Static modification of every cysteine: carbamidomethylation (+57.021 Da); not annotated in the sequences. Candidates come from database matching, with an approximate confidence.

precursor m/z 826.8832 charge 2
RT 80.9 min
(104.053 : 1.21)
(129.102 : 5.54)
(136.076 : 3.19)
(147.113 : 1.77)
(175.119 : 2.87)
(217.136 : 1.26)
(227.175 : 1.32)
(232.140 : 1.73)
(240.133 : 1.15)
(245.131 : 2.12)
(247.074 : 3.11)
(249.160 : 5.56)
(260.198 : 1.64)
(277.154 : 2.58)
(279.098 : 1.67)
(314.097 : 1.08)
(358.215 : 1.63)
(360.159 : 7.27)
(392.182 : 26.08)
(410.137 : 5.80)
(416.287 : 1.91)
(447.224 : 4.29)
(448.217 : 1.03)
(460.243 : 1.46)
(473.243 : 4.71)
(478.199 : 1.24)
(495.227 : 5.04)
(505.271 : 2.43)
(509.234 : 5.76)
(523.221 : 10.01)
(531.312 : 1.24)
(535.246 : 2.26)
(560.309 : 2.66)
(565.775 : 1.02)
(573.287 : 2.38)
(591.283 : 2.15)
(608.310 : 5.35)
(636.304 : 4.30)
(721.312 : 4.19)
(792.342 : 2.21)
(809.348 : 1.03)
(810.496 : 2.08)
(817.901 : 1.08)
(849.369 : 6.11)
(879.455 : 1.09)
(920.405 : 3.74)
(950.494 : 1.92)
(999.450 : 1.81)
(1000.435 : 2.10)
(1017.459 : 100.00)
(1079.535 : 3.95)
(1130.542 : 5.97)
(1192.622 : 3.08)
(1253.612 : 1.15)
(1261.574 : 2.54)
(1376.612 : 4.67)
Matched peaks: y1 at 175.12, y2 at 232.14, y4 at 448.22, y5 at 535.25, y7 at 721.31, y8 at 792.34, y9 at 849.37, y10 at 920.41, y11 at 1017.46, y11++ at 509.23, y12 at 1130.54, y12++ at 565.78, y13 at 1261.57, y14 at 1376.61, b2 at 277.15, b3 at 392.18, b4 at 523.22, b5 at 636.30, y11-H2O at 999.45, y11-NH3 at 1000.44, a2 at 249.16, a4 at 495.23, a5 at 608.31, int(ML-CO) at 217.14, int(ML) at 245.13, int(DM) at 247.07, int(YD) at 279.10, int(DML) at 360.16, int(YDM) at 410.14, immonium M at 104.05, immonium Y at 136.08
Interpretation: LYDMLPAGAGESSEGR
P(correct): 0.99
Lower-ranked matches: none found
Modifications: none; Chemical formula: C69H109N19O26S; Monoisotopic mass: 1651.7512 Da; Precursor mass error: +0.4 ppm; Matched intensity: 81%; Backbone bonds with an ion: 12 of 15; Observed mass: 1651.752 Da; Residues the ladder does not order: L1-Y2, G10-E11, S13-E14

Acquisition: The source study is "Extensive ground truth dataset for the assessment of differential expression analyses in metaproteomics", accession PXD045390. The peptides come from proteins digested with trypsin. Peptides were fragmented with HCD and the spectra were recorded on Orbitrap Exploris 480.